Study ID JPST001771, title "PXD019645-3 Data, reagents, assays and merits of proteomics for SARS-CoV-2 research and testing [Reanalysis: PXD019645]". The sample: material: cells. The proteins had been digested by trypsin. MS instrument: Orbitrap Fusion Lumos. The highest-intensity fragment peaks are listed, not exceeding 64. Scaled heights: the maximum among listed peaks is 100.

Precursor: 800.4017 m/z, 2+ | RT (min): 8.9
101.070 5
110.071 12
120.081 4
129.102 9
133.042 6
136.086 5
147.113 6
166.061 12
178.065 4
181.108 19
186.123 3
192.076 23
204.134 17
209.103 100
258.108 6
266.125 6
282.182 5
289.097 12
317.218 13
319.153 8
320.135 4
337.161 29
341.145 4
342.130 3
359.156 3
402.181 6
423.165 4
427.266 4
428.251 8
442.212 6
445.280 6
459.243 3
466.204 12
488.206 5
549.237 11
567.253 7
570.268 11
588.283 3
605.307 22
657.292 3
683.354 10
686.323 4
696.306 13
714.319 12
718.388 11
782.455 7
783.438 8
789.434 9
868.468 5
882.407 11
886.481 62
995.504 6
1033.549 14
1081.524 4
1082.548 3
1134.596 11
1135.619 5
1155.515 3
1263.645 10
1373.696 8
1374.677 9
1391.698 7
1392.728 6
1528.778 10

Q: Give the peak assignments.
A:
101.070 immonium Q
110.071 immonium H
120.081 immonium F
129.102 y1-H2O
133.042 immonium C(cam)
147.113 y1
181.108 a2
186.123 y2-H2O
204.134 y2
209.103 b2
258.108 internal QE
266.125 internal HQ
282.182 internal PAL
289.097 internal C[Carbamidomethyl]Q
317.218 y3
319.153 b3-H2O
320.135 b3-NH3
337.161 b3
341.145 internal QET-H2O
359.156 internal QET
402.181 internal LC[Carbamidomethyl]Q
427.266 y4-H2O
428.251 y4-NH3
442.212 internal PALC[Carbamidomethyl]
445.280 y4
466.204 b4
549.237 b5-H2O
567.253 b5
570.268 internal PALC[Carbamidomethyl]Q
588.283 y5-NH3
605.307 y5
683.354 internal PALC[Carbamidomethyl]QL
686.323 a6
696.306 b6-H2O
714.319 b6
718.388 y6
789.434 y7
882.407 b8
886.481 y8
1033.549 y9
1134.596 y10
1155.515 b10
1263.645 y11
1373.696 y12-H2O
1374.677 y12-NH3
1391.698 y12

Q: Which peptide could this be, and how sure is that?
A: AHQETFPALC[Carbamidomethyl]QLGK (99%)